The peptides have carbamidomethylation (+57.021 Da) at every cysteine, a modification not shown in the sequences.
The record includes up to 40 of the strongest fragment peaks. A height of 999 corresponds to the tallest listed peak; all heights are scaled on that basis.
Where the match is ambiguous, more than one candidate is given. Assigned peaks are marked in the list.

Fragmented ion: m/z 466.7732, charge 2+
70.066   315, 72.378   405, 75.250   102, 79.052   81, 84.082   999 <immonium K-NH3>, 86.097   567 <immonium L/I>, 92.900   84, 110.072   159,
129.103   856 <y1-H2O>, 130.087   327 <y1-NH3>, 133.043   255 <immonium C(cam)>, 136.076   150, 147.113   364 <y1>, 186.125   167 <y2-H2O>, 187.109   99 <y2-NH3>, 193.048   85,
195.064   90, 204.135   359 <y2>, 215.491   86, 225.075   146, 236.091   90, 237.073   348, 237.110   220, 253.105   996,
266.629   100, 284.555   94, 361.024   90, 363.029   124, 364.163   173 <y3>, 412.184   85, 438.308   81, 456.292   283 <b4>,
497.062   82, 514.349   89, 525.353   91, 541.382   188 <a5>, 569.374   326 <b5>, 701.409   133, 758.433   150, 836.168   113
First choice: RVTVLCGK
Est. probability: 0.99
Formula: C39H73N13O11S
Calculated monoisotopic mass: 931.5273 Da
Precursor error: +4.8 ppm
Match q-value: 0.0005
Protein match: Bifunctional NAD(P)H-hydrate repair enzyme (nnr, A0A0K2GIS6)
Measured neutral mass: 931.532 Da

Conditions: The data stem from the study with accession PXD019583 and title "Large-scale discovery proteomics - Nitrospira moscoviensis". The sample under study is from Nitrospira moscoviensis. Enzyme used for proteolysis: trypsin. Source instrument: Q Exactive.